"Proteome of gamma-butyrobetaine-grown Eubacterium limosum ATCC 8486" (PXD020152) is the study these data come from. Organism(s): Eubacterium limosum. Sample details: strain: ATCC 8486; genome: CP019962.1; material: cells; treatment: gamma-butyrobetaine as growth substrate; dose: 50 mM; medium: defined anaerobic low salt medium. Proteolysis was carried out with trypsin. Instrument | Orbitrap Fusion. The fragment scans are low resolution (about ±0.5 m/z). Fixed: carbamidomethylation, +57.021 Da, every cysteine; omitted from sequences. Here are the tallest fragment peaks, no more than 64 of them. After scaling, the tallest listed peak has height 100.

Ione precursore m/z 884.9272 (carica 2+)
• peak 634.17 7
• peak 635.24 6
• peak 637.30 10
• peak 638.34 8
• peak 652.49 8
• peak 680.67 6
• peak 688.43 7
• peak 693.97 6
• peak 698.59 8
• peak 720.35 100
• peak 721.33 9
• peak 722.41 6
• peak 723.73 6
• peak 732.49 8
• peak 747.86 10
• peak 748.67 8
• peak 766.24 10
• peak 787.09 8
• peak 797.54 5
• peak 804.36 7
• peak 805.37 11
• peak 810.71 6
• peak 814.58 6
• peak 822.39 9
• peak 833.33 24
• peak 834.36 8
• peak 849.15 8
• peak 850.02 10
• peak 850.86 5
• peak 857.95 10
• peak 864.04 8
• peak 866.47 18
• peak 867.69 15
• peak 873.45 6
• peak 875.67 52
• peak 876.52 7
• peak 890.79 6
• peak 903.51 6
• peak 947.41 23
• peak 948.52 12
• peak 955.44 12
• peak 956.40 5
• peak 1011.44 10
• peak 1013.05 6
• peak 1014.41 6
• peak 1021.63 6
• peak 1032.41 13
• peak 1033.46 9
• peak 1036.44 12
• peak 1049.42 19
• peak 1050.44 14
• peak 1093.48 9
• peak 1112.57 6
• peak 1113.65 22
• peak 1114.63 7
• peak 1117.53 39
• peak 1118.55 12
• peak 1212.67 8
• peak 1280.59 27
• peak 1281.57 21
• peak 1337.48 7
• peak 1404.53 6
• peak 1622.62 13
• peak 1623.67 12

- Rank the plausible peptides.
  TGNSEYGLNLPEEAFK
Confidence: 99%
Alternatives: none

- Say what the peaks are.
  720.35 y6 | 833.33 y7 | 947.41 y8 | 1117.53 y10 | 1280.59 y11 | 822.39 b8 | 1049.42 b10 | 1404.53 b13 | 1622.62 b15 | 634.17 b6-H2O | 804.36 b8-H2O | 805.37 b8-NH3 | 1032.41 b10-NH3 | 875.67 prec-H2O²⁺ | 721.33 y6 isotope | 948.52 y8 isotope | 1033.46 b10-NH3 isotope | 1050.44 b10 isotope | 1118.55 y10 isotope | 1281.57 y11 isotope | 1623.67 b15 isotope

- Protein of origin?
  C-GCAxxG-C-C family protein (PTZ04_20350, A0ABT5UUH7), residues 35 to 50 (shared; other genes: 2).

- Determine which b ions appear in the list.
  b8, b10, b13 and b15.